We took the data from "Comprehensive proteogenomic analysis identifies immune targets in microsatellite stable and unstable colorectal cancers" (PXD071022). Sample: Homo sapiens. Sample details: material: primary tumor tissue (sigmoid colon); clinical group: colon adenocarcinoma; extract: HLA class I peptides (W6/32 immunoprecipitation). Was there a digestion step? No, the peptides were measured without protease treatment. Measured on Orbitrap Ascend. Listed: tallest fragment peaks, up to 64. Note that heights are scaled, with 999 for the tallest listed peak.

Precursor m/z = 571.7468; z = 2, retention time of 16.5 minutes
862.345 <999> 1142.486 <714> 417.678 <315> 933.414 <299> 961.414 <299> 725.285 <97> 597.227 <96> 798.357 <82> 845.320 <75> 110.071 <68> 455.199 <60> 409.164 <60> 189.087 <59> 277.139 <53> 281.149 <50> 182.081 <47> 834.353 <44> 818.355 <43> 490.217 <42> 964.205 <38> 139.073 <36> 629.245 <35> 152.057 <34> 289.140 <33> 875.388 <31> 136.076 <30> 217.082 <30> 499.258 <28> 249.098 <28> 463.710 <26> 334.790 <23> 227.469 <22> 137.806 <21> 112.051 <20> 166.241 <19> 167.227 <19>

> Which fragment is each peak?
182.081 -> y1 +Y, 281.149 -> y2 +V, 798.357 -> y6, 463.710 -> y7^2 +Q, 217.082 -> b2 +SE, 597.227 -> b5 +QHD, 725.285 -> b6 +Q, 862.345 -> b7 +H, 961.414 -> b8 +V, 455.199 -> y7-NH3^2, 845.320 -> b7-NH3, 189.087 -> a2, 834.353 -> a7, 933.414 -> a8, 1142.486 -> parent, 110.071 -> imm H, 136.076 -> imm Y

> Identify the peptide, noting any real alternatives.
#1 SEQHDQHVY, probability 99%

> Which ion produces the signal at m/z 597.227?
m/z 597.227 represents b5, namely the first 5 residues (SEQHD), charge 1+.

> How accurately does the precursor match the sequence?
Theoretical m/z = 571.7467, thus error = +0.2 ppm.